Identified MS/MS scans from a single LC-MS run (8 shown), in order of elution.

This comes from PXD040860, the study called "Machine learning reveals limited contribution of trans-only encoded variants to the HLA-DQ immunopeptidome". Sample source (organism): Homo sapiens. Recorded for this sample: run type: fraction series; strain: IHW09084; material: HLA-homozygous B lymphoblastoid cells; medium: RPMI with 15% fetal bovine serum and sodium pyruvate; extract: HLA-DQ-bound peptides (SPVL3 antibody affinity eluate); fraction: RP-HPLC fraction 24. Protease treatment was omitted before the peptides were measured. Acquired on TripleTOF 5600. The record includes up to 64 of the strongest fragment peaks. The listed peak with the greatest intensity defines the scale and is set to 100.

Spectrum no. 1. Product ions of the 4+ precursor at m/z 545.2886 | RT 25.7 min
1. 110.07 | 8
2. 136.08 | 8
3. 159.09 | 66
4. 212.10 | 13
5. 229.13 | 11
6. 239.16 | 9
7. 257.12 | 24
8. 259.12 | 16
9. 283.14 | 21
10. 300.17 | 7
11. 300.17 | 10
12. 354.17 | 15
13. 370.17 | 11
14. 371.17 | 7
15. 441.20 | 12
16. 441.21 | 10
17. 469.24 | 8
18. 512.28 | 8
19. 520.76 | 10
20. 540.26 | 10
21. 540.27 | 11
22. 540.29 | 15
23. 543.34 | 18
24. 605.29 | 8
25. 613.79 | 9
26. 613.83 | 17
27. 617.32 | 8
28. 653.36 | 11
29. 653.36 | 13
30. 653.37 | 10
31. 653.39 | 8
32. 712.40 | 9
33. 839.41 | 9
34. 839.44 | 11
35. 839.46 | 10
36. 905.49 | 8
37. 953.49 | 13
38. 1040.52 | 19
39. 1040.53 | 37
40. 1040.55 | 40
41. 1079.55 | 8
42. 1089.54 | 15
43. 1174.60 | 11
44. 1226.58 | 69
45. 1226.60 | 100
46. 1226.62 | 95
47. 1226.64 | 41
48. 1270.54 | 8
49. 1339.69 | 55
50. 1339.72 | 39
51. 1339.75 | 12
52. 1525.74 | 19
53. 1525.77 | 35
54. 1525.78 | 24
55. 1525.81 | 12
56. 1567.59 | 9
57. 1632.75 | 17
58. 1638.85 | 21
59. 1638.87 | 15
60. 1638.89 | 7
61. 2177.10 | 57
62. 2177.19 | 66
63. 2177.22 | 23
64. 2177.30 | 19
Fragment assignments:
m/z 953.49: y8
m/z 1040.53: y9 +S
m/z 1226.62: y10 +W
m/z 1339.69: y11 +L
m/z 1525.78: y12 +W
m/z 1638.85: y13 +L
m/z 370.17: b4
m/z 441.21: b5 +A
m/z 540.27: b6 +V
m/z 653.36: b7 +L
m/z 839.44: b8 +W
m/z 229.13: y2-17
m/z 712.40: y6-17
m/z 605.29: y10-17^2+
m/z 512.28: a6
m/z 283.14: internal PNA
m/z 159.09: W immonium
ID: SPNAAVLWLWSSHNRVNAR [0.90]
PTMs: none | Calculated monoisotopic mass: 2177.1243 Da | Mass error: +0.5 ppm | Observed mass: 2177.125 Da

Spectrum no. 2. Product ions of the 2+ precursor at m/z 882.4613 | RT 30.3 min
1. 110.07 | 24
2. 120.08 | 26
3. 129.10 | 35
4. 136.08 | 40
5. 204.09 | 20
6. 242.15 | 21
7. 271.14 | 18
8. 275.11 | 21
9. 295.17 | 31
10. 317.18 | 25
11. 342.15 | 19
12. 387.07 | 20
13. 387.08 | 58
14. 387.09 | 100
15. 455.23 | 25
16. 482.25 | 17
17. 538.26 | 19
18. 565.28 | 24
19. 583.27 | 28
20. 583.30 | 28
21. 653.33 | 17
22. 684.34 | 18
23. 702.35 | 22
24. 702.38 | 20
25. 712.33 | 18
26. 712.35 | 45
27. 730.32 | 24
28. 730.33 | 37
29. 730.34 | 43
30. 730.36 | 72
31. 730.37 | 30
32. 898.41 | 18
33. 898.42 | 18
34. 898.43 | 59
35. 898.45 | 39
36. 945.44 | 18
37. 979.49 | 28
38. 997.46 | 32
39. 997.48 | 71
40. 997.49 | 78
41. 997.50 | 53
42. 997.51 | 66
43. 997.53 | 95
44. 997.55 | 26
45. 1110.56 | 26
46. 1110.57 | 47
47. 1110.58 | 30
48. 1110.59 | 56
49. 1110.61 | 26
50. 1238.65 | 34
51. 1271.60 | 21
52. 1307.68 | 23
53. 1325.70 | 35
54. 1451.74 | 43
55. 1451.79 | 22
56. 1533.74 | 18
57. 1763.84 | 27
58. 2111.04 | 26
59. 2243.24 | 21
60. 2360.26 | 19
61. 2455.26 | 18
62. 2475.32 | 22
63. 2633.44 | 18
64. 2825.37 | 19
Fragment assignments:
m/z 295.17: y2 +LY
m/z 730.36: b7
m/z 898.45: b9 +PA
m/z 997.51: b10 +V
m/z 1110.59: b11 +L
m/z 1238.65: b12 +Q
m/z 1325.70: b13 +S
m/z 565.28: b6-18
m/z 712.35: b7-18
m/z 979.49: b10-18
m/z 1307.68: b13-18
m/z 1451.74: b15-18
m/z 110.07: H immonium
m/z 120.08: F immonium
ID: TSGVHTFPAVLQSSGLY [0.90]
PTMs: none | Calculated monoisotopic mass: 1762.8890 Da | Mass error: +10.8 ppm | Observed mass: 1762.908 Da

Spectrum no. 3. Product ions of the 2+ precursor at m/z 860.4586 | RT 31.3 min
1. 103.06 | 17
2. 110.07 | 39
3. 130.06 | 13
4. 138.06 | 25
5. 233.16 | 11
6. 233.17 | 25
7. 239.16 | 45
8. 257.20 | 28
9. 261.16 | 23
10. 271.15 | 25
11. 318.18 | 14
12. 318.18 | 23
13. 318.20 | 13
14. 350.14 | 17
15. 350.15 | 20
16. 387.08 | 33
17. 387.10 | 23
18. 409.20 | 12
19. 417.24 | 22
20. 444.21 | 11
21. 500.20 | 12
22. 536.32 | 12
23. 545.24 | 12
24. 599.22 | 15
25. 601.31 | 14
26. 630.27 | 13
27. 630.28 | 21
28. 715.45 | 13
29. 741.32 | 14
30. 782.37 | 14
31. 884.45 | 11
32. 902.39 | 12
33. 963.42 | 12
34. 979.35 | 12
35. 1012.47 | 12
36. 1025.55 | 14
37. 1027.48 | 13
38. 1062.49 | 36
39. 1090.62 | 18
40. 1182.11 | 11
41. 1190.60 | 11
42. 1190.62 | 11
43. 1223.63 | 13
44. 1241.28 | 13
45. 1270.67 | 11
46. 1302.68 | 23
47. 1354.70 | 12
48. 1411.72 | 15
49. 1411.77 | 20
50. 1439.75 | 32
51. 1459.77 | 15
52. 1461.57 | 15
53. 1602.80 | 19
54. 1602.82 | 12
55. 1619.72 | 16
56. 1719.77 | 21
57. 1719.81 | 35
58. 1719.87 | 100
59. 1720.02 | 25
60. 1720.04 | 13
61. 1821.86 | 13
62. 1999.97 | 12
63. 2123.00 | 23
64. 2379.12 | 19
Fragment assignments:
m/z 630.28: y5
m/z 1062.49: y9
m/z 1190.60: y10 +K
m/z 1459.77: y13 +GVI
m/z 261.16: b2 +IF
m/z 318.18: b3 +G
m/z 715.45: b7
m/z 1090.62: b10 +FVE
m/z 1439.75: b13 +PDH
m/z 1602.82: b14 +Y
m/z 741.32: y6-18
m/z 233.16: a2
m/z 1411.77: a13
m/z 110.07: H immonium
ID: IFGVIKGFVEPDHYV [0.99]
PTMs: none | Calculated monoisotopic mass: 1718.9032 Da | Mass error: -0.3 ppm | Observed mass: 1718.903 Da

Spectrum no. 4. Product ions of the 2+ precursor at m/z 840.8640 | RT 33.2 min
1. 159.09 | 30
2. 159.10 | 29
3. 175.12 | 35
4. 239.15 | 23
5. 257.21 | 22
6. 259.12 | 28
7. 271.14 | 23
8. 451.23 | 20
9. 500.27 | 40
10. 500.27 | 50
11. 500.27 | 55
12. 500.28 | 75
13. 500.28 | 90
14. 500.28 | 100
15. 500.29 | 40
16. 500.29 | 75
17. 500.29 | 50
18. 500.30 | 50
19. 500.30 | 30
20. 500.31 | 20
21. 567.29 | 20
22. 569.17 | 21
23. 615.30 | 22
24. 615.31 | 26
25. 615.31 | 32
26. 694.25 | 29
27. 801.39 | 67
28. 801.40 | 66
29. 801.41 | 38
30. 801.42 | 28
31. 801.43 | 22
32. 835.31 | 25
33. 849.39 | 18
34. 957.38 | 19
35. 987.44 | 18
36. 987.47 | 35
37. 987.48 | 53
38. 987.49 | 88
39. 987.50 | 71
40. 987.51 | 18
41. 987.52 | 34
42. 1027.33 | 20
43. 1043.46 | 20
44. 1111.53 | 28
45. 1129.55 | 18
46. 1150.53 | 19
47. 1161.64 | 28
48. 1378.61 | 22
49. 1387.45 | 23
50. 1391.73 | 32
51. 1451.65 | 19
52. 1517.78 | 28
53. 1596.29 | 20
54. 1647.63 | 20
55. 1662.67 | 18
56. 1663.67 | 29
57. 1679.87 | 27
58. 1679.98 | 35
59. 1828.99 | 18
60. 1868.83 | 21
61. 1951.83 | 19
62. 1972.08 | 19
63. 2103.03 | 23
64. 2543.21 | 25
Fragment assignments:
m/z 175.12: y1 +R
m/z 500.28: y4 +PLD
m/z 615.31: y5 +D
m/z 801.41: y7 +SV
m/z 987.49: y8 +W
m/z 1150.53: y9 +Y
m/z 694.25: b5
m/z 159.09: W immonium
ID: WDDNYWSVDPLDR [0.99]
PTMs: none | Calculated monoisotopic mass: 1679.7216 Da | Mass error: -4.8 ppm | Observed mass: 1679.713 Da

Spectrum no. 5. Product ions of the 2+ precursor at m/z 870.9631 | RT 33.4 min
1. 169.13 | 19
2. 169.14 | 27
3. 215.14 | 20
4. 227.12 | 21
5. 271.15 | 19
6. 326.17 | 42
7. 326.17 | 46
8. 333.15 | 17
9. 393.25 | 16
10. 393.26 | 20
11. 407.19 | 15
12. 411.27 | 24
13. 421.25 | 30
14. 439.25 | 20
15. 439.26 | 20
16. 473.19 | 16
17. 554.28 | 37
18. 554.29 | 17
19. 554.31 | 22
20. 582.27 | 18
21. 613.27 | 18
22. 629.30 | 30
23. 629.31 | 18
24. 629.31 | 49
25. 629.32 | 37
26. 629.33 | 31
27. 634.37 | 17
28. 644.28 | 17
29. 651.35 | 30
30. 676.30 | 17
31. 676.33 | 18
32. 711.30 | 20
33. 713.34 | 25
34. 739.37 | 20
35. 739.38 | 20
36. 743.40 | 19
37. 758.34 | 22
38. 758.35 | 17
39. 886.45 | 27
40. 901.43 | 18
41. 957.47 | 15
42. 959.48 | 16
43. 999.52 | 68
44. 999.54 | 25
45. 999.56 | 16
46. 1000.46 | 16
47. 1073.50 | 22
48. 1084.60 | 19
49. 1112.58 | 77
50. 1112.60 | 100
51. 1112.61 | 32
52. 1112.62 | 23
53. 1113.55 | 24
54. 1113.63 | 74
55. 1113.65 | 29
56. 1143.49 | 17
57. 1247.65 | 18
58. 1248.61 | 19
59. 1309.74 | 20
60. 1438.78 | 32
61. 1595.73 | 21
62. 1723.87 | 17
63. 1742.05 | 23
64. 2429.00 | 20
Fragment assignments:
m/z 629.31: y6
m/z 439.26: b4
m/z 739.38: b7 +NAD
m/z 886.45: b8 +F
m/z 999.52: b9 +I
m/z 1112.61: b10 +I
m/z 421.25: b4-18
ID: KPVNNADFIIPVEIDG [0.90]
PTMs: none | Calculated monoisotopic mass: 1739.9094 Da | Mass error: +1.3 ppm | Observed mass: 1739.912 Da

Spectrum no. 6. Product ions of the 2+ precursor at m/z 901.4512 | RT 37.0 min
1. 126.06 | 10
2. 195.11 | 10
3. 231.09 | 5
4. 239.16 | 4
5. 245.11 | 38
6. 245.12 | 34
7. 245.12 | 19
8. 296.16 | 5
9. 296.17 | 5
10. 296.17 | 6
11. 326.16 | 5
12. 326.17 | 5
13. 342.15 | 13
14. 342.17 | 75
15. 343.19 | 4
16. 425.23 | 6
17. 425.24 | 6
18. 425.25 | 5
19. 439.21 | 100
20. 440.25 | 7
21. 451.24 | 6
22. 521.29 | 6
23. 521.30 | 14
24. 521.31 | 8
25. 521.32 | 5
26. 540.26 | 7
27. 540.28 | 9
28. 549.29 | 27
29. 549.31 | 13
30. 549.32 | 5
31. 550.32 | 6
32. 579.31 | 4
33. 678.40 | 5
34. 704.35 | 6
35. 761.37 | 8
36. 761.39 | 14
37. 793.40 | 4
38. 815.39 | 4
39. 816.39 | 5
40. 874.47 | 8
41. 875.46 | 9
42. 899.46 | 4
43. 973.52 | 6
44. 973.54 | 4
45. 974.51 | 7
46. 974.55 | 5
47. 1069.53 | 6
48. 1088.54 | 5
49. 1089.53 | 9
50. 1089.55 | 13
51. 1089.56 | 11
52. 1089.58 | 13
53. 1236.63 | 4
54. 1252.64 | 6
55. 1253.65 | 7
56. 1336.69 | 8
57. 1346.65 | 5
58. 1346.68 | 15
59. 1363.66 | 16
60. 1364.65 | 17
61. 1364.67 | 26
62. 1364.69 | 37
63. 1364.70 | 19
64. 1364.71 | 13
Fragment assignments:
m/z 245.11: y2 +PE
m/z 342.17: y3 +P
m/z 439.21: y4 +P
m/z 195.11: b2 +PP
m/z 296.16: b3 +T
m/z 549.31: b6 +PGV
m/z 761.39: b8 +PD
m/z 874.47: b9 +L
m/z 973.54: b10 +V
m/z 1088.54: b11 +D
m/z 1363.66: b13 +FQ
m/z 1346.65: b13-17
m/z 521.31: a6
m/z 326.17: internal PDL
m/z 425.24: internal VPDL
m/z 540.26: internal PDLVD
m/z 974.55: b10 isotope
m/z 1364.67: b13 isotope
ID: PPTPGVPDLVDFQPPPE [0.99]
PTMs: none | Calculated monoisotopic mass: 1800.8934 Da | Mass error: -3.1 ppm | Observed mass: 1800.888 Da

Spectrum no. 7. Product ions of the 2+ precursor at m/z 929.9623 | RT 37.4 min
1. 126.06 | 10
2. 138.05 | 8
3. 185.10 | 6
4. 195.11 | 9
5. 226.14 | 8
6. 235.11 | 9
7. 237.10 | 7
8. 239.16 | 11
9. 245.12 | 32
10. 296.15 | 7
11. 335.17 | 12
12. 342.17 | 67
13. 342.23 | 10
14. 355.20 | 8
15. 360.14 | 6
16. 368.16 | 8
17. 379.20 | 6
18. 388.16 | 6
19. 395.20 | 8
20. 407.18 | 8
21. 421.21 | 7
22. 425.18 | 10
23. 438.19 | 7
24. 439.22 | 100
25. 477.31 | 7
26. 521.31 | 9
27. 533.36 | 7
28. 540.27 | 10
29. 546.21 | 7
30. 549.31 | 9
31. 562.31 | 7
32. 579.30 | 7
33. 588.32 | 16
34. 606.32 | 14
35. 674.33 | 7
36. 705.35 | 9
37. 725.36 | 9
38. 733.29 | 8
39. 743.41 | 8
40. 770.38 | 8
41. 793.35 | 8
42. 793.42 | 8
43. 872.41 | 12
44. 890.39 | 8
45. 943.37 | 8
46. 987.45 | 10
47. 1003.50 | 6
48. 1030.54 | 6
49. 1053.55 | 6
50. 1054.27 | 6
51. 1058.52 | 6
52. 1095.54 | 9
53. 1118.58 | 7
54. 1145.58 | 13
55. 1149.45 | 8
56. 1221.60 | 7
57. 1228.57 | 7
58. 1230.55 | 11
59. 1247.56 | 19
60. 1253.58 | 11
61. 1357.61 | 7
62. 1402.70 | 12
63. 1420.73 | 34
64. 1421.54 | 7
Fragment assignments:
m/z 245.12: y2 +PE
m/z 342.17: y3 +P
m/z 439.22: y4 +P
m/z 1253.58: y11
m/z 606.32: b7
m/z 1030.54: b11
m/z 1145.58: b12 +D
m/z 1420.73: b14 +FQ
m/z 421.21: y4-18
m/z 335.17: b4-18
m/z 588.32: b7-18
m/z 1402.70: b14-18
m/z 195.11: internal PP
m/z 355.20: internal TPGV
m/z 540.27: internal PDLVD
ID: GPPTPGVPDLVDFQPPPE [0.90]
PTMs: none | Calculated monoisotopic mass: 1857.9149 Da | Mass error: -2.6 ppm | Observed mass: 1857.910 Da

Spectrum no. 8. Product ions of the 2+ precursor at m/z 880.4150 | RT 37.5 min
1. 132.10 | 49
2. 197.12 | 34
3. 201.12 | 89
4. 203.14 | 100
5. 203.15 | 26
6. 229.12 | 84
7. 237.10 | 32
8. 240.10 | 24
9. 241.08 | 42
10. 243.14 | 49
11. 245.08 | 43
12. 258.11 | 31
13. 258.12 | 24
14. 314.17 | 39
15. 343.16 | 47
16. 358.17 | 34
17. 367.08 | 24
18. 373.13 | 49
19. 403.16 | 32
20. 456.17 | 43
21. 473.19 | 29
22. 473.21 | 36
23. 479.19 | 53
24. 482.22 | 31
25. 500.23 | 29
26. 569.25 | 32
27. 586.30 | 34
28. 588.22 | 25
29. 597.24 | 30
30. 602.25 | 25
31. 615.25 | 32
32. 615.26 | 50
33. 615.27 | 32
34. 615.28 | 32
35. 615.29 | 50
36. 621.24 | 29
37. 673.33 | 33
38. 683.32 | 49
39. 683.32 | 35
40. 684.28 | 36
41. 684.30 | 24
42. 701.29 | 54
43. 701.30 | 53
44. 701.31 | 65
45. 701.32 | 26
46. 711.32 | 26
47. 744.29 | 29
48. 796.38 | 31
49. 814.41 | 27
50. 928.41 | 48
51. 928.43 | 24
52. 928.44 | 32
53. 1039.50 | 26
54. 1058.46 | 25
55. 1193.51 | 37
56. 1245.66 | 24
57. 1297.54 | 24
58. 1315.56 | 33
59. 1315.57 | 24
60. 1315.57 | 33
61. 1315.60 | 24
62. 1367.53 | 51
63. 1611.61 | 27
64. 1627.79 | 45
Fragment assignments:
m/z 132.10: y1 +L
m/z 203.14: y2 +A
m/z 229.12: b2 +DI
m/z 343.16: b3 +N
m/z 602.25: b6 +SDG
m/z 701.31: b7 +V
m/z 814.41: b8 +L
m/z 1058.46: b10 +DE
m/z 1315.57: b12 +QE
m/z 314.17: y3-18
m/z 928.43: y8-18
m/z 1627.79: y15-17
m/z 683.32: b7-18
m/z 684.28: b7-17
m/z 796.38: b8-18
m/z 1297.54: b12-18
m/z 201.12: a2
m/z 500.23: internal EQEL
ID: DINSDGVLDEQELEAL [0.99]
PTMs: none | Calculated monoisotopic mass: 1758.8160 Da | Mass error: -0.3 ppm | Observed mass: 1758.815 Da